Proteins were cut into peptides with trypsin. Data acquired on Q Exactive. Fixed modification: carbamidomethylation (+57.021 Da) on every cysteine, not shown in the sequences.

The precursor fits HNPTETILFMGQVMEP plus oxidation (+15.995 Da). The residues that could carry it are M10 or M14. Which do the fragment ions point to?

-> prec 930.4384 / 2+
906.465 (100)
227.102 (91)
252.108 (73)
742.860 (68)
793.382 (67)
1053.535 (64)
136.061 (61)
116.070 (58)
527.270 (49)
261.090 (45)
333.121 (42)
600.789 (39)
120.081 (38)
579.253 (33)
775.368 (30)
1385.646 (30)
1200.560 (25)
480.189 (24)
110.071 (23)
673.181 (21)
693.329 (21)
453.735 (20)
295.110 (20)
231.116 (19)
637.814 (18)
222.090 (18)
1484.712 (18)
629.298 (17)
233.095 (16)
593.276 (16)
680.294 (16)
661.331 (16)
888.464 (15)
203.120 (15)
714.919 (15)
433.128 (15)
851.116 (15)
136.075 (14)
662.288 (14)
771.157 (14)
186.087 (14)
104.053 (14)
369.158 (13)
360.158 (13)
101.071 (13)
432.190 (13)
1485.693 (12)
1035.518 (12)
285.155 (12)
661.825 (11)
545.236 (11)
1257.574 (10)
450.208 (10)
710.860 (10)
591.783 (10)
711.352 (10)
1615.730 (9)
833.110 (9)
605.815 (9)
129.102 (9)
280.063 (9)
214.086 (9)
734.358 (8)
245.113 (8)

Site: M10. Peptide: HNPTETILFM[Oxidation]GQVMEP. With the modification on M10 there is a fit to b(10) 2+ at 600.789, b(13) 2+ at 742.860 and b(12) at 1385.646; with it on M14 there is not.

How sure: 0.99
Assignments: 116.070 y(1) +P, 245.113 y(2) +E, 252.108 b(2) +HN, 450.208 b(4) +PT, 579.253 b(5) +E, 680.294 b(6) +T, 793.382 b(7) +I, 906.465 b(8) +L, 453.735 b(8) 2+, 1053.535 b(9) +F, 527.270 b(9) 2+, 1200.560 b(10) +M[Oxidation], 600.789 b(10) 2+, 629.298 b(11) 2+ +G, 1385.646 b(12) +Q, 693.329 b(12) 2+, 1484.712 b(13) +V, 742.860 b(13) 2+, 227.102 y(2)-H2O, 662.288 b(6)-H2O, 775.368 b(7)-H2O, 888.464 b(8)-H2O, 1035.518 b(9)-H2O, 591.783 b(10)-H2O 2+, 186.087 GQ internal, 203.120 VM-CO internal, 231.116 VM internal, 233.095 ME-CO internal, 261.090 ME internal, 285.155 GQV internal, 295.110 FM[Oxidation] internal, 333.121 M[Oxidation]GQ internal, 360.158 VME internal, 432.190 M[Oxidation]GQV internal, 480.189 FM[Oxidation]GQ internal, 101.071 imm Q, 104.053 imm M, 110.071 imm H, 120.081 imm F